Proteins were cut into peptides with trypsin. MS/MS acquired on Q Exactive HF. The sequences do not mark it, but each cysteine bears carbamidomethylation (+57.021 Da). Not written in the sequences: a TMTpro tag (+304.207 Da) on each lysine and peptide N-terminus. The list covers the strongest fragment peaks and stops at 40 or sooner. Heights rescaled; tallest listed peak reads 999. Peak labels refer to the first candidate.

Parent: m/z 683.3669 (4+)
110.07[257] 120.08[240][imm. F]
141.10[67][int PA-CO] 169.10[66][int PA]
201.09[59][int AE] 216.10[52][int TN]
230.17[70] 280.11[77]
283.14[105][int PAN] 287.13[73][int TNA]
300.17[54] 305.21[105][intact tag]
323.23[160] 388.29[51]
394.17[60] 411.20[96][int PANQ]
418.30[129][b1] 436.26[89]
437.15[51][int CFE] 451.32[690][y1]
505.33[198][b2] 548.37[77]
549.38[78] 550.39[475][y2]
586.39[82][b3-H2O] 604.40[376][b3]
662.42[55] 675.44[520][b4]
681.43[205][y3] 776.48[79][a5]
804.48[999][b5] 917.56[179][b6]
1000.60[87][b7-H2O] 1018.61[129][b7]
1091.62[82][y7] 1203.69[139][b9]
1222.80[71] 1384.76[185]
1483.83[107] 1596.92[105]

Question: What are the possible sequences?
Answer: {"LSVAEITNACFEPANQMVK": "near certain, 99%"}

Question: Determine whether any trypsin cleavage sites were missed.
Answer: Zero.

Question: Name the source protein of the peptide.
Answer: Tubulin alpha-1A chain (Tuba1a, P68370), residues 286 to 304 (shared; other genes: 8).

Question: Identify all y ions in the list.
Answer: y1, y2, y3 and y7.